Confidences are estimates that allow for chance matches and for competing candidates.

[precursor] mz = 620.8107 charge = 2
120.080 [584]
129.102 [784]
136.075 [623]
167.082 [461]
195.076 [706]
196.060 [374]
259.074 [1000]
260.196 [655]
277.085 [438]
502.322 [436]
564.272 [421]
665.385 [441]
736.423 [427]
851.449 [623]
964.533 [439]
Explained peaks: 129.102 is y1-H2O, 136.075 is imm Y, 259.074 is b2-H2O, 260.196 is y2, 277.085 is b2, 502.322 is y4, 665.385 is y5, 736.423 is y6, 851.449 is y7, 964.533 is y8
Proposed sequence: EM(+15.99)LDAYIELK
Certainty: 99%
Other possibilities: none
Elemental formula: C55H89N11O19S
Calculated monoisotopic mass: 1239.6057 Da
Neutral mass: 1239.607 Da
Order not fixed by the main ion series: E1-M2, I7-E8, L9-K10

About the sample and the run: Conditions of this sample: material: biological traces on historical clothing; extract: SDS-PAGE single band, trypsin digest. The peptides result from digestion with trypsin. MS/MS acquired on Orbitrap Astral.